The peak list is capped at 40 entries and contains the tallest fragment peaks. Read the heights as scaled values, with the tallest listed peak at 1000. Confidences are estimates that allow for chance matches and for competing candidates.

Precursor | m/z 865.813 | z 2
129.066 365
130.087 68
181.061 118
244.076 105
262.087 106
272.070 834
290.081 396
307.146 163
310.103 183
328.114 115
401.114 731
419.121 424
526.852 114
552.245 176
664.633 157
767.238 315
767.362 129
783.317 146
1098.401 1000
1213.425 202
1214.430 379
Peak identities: {"307.15": "y2", "552.25": "y5", "1098.40": "y9", "1213.43": "y10", "290.08": "b2", "419.12": "b3", "130.09": "y1-NH3", "272.07": "b2-H2O", "401.11": "b3-H2O", "262.09": "a2"}
Proposed sequence: EC(cam)EVDPC(cam)C(cam)EGSTC(cam)K, probability 90%
Modifications: carbamidomethylation on C2, carbamidomethylation on C7, carbamidomethylation on C8 and carbamidomethylation on C13
Calculated monoisotopic mass: 1729.6052 Da
Explained intensity: 66%
Bond coverage: 6 of 13
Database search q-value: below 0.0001
Organism: Mus musculus
Observed mass: 1729.611 Da
Order taken from the database: E1-C2, P6-E9, G10-T12, C13-K14

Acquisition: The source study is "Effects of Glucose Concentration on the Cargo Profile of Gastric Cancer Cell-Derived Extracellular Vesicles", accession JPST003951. Organism: Mus musculus. Recorded for this sample: strain: GAN-KP gastric cancer cells; material: extracellular vesicles from conditioned medium. Protein cleavage by trypsin. The spectra were recorded on Q Exactive.